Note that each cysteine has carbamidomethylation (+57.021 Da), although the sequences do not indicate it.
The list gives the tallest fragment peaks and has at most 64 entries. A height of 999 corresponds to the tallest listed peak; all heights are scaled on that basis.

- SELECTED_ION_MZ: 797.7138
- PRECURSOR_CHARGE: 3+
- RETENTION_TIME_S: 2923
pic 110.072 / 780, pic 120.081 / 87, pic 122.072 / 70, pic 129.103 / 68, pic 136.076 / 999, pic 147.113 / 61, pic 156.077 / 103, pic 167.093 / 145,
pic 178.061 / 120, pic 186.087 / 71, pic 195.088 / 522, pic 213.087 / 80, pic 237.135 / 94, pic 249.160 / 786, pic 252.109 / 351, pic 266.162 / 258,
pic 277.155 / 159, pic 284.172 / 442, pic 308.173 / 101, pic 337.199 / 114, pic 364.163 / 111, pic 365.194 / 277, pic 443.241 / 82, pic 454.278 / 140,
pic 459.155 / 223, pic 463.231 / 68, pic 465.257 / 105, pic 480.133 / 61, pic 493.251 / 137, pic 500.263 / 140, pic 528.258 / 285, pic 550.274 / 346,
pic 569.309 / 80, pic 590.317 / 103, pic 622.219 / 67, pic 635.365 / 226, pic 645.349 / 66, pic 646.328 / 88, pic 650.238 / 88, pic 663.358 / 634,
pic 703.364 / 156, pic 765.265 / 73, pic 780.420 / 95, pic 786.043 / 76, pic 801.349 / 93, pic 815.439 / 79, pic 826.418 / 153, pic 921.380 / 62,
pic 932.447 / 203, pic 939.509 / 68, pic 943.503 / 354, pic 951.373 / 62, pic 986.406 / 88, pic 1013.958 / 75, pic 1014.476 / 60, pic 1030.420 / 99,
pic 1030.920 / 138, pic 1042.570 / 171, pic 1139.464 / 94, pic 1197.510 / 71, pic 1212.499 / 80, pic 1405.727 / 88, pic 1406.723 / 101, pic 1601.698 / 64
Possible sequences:
- GHGLYPDMDPEHVGAFVDAVHK [99%]
Modified residues: none
Formula: C107H155N29O32S
Precursor error: +3.4 ppm
Explained intensity: 69%
Cleavages seen: 13 of 21
Ion assignments: 110.072 is immonium H, 120.081 is immonium F, 129.103 is y1-H2O, 136.076 is immonium Y, 147.113 is y1, 167.093 is a2, 195.088 is b2, 213.087 is int PD, 237.135 is int HV, 249.160 is int LY-CO, 252.109 is b3, 266.162 is y2-H2O, 277.155 is int LY, 284.172 is y2, 308.173 is int HGL, 337.199 is a4, 364.163 is int PEH, 365.194 is b4, 454.278 is y4, 459.155 is int PDMD, 463.231 is int PEHV, 500.263 is a5, 528.258 is b5, 569.309 is y5, 590.317 is y11++, 646.328 is y12-NH3++, 703.364 is y13++, 815.439 is y7, 932.447 is y17++, 943.503 is y9, 986.406 is b9, 1042.570 is y10, 1212.499 is b11, 1405.727 is y13, 1406.723 is y13 13C

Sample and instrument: Species sampled: Homo sapiens. The fragments were produced by HCD.